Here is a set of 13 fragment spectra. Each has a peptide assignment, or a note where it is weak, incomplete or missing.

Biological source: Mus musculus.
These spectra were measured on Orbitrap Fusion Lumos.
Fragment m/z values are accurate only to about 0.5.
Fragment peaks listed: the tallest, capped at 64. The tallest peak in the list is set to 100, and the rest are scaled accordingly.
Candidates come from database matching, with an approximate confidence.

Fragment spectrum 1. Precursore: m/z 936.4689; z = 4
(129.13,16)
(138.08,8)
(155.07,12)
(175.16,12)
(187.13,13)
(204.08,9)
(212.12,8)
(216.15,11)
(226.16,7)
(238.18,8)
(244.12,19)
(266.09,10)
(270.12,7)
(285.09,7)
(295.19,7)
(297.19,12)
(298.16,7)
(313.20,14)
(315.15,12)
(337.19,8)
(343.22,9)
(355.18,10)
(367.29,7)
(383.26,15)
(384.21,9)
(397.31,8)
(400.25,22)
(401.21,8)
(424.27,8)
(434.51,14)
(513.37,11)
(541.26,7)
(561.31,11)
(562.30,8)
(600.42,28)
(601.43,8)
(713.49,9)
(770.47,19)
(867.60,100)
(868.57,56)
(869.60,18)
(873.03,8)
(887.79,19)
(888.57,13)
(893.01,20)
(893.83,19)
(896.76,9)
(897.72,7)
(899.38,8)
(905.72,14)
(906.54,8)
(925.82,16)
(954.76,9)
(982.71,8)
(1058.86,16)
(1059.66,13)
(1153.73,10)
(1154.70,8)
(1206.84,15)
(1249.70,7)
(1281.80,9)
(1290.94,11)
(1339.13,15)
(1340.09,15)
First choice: no reliable match

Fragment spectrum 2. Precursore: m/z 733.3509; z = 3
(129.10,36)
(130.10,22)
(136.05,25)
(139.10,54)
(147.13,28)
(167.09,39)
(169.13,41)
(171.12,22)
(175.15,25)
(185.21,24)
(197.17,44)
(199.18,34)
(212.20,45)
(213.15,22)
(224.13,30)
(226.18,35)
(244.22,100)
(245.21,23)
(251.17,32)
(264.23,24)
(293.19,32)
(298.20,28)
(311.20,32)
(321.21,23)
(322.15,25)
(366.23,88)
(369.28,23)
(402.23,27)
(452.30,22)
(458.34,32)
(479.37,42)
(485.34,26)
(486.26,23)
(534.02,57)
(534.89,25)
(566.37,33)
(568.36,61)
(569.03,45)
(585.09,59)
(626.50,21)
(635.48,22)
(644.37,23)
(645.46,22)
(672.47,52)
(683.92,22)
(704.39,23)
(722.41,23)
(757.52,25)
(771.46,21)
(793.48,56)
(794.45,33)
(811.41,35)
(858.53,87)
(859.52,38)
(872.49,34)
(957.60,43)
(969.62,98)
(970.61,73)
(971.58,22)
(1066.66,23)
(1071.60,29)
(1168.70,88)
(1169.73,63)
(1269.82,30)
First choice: LDHLSSSAPGS(ph)PPDLLESAPK
Match probability: 95%
Elemental formula: C92H149N24O36P; Precursor mass error: +0.2 ppm; Protein: Roquin-1 (Rc3h1, Q4VGL6); Protein positions: 525-545; Taxon: Mus musculus; Residues the ladder does not order: L1-H3, S6-A8, P9-S11, L16-E17, S18-A19
Annotated peaks: y1 (147.13) | y2 (244.22) | y4 (402.23) | y6 (644.37) | y7 (757.52) | y8 (872.49) | y9 (969.62) | y9^2 (485.34) | y10 (1066.66) | y10^2 (534.02) | b3 (366.23) | b4 (479.37) | b5 (566.37) | b8 (811.41) | y1-H2O (129.10) | y2-H2O (226.18) | y3-NH3 (298.20) | y11-H3PO4^2 (568.36) | b7-H2O (722.41) | b8-H2O (793.48) | b14-H3PO4^2 (672.47) | b8-H2O M+1 (794.45) | y9 M+1 (970.61)

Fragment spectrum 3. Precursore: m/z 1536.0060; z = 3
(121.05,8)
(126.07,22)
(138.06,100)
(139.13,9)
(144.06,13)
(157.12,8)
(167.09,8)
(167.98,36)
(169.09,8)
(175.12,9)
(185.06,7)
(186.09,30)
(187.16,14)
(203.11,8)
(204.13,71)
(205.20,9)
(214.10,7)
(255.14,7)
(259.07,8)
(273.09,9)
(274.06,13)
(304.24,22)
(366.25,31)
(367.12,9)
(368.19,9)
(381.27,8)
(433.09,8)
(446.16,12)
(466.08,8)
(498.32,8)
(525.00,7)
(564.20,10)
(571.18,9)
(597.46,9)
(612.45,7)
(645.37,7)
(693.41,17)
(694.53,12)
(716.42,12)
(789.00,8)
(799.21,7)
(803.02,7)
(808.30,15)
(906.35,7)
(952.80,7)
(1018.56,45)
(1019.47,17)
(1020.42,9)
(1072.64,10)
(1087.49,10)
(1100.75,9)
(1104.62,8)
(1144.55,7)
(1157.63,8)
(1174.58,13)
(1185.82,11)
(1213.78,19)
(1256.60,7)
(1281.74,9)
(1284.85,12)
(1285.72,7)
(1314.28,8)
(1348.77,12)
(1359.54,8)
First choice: unknown

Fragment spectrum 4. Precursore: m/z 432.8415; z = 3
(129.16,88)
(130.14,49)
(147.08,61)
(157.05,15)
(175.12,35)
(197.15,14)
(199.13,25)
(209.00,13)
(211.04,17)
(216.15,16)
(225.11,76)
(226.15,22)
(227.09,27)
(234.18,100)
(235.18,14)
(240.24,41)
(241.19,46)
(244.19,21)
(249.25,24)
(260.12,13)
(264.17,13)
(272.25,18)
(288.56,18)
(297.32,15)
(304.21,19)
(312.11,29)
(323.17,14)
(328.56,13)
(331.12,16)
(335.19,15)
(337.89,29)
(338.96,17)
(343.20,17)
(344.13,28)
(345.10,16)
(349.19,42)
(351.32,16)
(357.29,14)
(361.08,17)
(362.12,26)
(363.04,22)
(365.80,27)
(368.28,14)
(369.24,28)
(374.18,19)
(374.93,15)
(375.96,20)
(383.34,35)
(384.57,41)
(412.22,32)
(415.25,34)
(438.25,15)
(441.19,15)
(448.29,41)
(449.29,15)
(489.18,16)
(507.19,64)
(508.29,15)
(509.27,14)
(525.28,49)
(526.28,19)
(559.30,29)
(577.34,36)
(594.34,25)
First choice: SHSGSS(ph)PEVDSK
Match probability: 55%
Lower-ranked matches: SHSGS(ph)SPEVDSK [30%]; SHS(ph)GSSPEVDSK [5%]
The peaks do not settle the modification site.
Protein: Serine/arginine repetitive matrix protein 2 (Srrm2, Q8BTI8); Protein positions: 1533-1544; Taxon: Mus musculus
Annotated peaks under the best match: y1 (147.08) | y2 (234.18) | y3 (349.19) | y3^2 (175.12) | y4 (448.29) | y5 (577.34) | y6^2 (337.89) | b2 (225.11) | b4 (369.24) | y1-H2O (129.16) | y2-H2O (216.15) | y5-H2O (559.30) | a2 (197.15) | b3 or b6^2 (312.11) | y4 M+1 (449.29)

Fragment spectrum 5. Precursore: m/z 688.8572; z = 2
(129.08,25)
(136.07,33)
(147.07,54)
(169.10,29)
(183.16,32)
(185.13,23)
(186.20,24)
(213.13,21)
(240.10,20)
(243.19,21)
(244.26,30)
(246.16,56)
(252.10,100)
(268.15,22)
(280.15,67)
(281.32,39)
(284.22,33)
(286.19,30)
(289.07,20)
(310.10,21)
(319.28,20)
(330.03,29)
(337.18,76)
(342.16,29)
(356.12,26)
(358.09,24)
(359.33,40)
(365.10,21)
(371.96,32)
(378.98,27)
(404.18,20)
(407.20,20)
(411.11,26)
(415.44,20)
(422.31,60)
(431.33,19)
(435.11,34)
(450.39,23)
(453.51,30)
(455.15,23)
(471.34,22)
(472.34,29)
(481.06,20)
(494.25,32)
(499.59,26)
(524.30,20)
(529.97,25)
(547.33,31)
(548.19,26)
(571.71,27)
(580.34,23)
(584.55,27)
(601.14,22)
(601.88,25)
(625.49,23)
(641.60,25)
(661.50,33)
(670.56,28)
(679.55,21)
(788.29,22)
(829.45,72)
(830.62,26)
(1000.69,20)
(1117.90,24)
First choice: (ac)-AS(ph)PGIEVELLVK
Match probability: 99%
Elemental formula: C59H102N13O22P; Precursor mass error: -0.1 ppm; Protein: Up-regulator of cell proliferation (Urgcp, Q5NCI0); Protein positions: 2-13; Taxon: Mus musculus; Residues the ladder does not order: A1-G4, E6-E8
Annotated peaks: y1 (147.07) | y2 (246.16) | y3 (359.33) | y4 (472.34) | y7 (829.45) | y7^2 (415.44) | b4 (435.11) | b5 (548.19) | y1-H2O (129.08) | b2-H3PO4 (183.16) | b3-H3PO4 (280.15) | b4-H3PO4 (337.18) | a4 (407.20) | y7 M+1 (830.62)

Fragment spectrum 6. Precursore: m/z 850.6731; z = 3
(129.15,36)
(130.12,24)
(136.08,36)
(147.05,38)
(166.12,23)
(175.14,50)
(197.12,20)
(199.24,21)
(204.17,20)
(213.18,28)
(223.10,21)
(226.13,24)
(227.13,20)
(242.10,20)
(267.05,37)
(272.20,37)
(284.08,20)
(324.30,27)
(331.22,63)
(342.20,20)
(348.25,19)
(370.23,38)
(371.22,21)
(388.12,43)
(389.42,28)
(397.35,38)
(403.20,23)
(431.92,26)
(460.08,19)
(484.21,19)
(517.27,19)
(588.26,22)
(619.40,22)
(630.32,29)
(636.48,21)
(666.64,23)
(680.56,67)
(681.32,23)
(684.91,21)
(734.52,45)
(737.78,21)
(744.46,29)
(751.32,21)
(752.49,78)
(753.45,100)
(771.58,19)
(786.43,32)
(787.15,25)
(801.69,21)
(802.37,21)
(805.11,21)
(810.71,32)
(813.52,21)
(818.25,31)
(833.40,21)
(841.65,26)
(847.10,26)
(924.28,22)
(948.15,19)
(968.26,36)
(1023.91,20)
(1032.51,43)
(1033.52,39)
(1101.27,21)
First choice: no reliable match

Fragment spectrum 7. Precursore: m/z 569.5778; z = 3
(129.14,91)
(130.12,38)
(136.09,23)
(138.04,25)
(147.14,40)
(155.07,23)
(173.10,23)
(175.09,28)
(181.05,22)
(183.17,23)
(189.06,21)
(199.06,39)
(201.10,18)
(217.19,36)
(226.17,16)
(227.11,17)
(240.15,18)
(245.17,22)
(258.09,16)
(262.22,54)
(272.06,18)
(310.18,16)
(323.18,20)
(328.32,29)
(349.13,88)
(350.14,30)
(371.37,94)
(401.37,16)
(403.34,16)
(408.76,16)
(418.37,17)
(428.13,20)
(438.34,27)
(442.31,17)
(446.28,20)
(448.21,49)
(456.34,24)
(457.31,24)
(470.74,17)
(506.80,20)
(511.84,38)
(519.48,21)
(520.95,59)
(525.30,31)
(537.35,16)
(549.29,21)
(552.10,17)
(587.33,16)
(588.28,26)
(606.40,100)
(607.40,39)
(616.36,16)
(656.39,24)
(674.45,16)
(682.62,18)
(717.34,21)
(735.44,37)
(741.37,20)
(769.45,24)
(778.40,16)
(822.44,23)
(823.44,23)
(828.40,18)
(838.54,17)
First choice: EDTKMS(ph)ISEGTVSDK
Match probability: 60%
Lower-ranked matches: EDT(ph)KMSISEGTVSDK [35%]
The peaks do not settle the modification site.
Protein: Microtubule-associated protein 1B (Map1b, P14873); Protein positions: 1511-1525; Taxon: Mus musculus
Annotated peaks under the best match: y1 (147.14) | y2 (262.22) | y3 (349.13) | y3^2 (175.09) | y4 (448.21) | y5 (549.29) | y6 (606.40) | y7 (735.44) | y8 (822.44) | b2 (245.17) | y1-H2O (129.14) | b2-H2O (227.11) | b5-H2O (587.33) | a2 (217.19) | a4 (446.28) | b5-NH3 or y6-H2O (588.28) | b13-H3PO4^2 or b6-H3PO4 (674.45) | p-H3PO4^3 (537.35) | y3 M+1 (350.14) | y6 M+1 (607.40)

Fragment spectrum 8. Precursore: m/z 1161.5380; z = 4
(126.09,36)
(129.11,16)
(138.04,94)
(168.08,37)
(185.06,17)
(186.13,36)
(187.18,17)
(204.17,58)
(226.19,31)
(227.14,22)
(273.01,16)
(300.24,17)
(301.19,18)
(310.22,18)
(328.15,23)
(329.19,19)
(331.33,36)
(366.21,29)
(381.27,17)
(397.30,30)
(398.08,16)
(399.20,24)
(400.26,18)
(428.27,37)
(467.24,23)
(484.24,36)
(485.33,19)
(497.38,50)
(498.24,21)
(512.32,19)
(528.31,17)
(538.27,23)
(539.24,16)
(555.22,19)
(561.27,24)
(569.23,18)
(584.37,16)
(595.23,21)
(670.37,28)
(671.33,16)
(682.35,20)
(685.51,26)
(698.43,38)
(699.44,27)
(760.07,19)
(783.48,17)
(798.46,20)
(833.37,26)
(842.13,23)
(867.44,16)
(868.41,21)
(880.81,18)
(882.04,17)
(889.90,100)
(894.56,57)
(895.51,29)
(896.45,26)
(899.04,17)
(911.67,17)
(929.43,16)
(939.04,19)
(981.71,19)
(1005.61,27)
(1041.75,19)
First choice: unknown

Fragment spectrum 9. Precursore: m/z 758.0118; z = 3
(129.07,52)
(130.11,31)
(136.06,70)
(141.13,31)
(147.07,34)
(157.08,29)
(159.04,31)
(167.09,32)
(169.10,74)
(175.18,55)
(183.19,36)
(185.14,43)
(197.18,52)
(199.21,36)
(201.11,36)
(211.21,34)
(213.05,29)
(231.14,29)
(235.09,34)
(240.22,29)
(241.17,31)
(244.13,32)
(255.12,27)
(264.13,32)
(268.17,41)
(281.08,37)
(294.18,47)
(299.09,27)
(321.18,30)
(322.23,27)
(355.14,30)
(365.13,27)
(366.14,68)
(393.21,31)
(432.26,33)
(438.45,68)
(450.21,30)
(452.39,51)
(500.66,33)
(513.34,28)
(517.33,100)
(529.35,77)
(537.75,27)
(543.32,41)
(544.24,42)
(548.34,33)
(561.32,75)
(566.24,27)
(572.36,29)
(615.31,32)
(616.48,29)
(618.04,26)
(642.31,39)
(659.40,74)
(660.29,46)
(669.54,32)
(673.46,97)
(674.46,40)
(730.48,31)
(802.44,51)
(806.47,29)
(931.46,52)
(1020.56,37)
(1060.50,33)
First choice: unidentified

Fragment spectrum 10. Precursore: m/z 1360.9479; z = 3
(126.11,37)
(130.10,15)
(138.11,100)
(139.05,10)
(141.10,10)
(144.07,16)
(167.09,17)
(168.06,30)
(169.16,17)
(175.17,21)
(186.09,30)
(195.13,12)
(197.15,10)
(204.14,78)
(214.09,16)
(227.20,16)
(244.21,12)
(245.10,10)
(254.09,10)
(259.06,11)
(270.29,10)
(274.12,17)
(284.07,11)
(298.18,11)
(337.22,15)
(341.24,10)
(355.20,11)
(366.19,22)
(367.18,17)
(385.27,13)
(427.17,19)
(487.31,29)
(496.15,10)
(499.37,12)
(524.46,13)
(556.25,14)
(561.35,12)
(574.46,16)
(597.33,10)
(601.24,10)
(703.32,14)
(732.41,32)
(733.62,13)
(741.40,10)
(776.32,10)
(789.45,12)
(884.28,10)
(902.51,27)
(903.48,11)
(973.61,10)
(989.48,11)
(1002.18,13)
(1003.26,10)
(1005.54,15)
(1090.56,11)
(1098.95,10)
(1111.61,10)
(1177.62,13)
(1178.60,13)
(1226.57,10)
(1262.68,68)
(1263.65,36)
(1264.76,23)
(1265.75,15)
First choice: unknown

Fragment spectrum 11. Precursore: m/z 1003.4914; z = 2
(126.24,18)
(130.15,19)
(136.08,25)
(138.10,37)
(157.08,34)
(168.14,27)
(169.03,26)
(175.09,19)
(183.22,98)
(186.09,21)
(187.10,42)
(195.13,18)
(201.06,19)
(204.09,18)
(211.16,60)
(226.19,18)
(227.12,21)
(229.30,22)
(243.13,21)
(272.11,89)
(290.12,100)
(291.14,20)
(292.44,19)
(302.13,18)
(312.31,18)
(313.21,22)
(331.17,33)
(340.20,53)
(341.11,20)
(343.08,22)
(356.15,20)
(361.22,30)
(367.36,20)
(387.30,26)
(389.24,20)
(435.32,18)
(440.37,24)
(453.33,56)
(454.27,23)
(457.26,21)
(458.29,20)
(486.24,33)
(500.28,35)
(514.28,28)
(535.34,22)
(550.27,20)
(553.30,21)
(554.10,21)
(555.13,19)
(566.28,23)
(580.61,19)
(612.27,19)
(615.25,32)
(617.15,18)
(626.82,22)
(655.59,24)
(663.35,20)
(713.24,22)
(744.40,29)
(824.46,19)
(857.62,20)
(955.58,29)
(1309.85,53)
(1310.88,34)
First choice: SSDVPLPLELLETGGS(ph)PSK
Match probability: 95%
Elemental formula: C84H141N20O34P; Precursor mass error: +1.3 ppm; Protein: Serine/threonine-protein kinase Nek1 (Nek1, P51954); Protein positions: 603-621; Taxon: Mus musculus; Residues the ladder does not order: L6-E12, G14-S16, P17-K19
Annotated peaks: y3 (331.17) | y6 (612.27) | y7 (713.24) | b2 (175.09) | b3 (290.12) | b4 (389.24) | b5 (486.24) | y1-NH3 (130.15) | y3-H2O (313.21) | y5-H3PO4 (457.26) | y6-H3PO4 (514.28) | y7-H3PO4 (615.25) | y8-H3PO4 (744.40) | y11-H3PO4^2 (550.27) | y13-H3PO4 (1309.85) | b2-H2O (157.08) | b3-H2O (272.11) | a4 (361.22) | y13-H3PO4^2 or y12^2 (655.59) | y13-H3PO4 M+1 (1310.88)

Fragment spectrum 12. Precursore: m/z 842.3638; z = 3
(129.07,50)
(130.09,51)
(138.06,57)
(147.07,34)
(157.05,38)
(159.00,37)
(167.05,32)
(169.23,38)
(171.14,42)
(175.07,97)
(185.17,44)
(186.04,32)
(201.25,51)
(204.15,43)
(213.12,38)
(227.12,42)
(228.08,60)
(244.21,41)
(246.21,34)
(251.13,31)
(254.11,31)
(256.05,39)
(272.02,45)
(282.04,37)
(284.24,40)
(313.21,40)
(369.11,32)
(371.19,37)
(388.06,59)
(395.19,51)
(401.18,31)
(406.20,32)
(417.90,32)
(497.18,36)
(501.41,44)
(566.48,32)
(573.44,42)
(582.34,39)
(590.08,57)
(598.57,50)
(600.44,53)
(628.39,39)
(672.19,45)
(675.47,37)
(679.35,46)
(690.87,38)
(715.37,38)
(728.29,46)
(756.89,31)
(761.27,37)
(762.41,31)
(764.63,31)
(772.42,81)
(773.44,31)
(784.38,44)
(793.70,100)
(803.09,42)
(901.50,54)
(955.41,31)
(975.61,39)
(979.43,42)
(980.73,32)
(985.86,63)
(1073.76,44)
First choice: unidentified

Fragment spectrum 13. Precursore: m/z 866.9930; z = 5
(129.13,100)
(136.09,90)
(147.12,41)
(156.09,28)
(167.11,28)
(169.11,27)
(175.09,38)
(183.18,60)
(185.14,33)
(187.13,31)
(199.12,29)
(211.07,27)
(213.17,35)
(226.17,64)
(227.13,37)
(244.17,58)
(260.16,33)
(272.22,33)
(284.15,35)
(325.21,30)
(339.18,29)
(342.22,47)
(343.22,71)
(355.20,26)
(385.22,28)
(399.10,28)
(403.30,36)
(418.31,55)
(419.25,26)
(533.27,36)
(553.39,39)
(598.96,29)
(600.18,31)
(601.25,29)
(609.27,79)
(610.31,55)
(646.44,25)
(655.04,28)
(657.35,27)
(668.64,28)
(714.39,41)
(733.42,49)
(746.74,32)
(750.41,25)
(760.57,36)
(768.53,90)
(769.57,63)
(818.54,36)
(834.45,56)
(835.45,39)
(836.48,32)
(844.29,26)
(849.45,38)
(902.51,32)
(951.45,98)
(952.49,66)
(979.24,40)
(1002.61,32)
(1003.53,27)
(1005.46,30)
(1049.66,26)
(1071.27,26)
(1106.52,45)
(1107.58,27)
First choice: unknown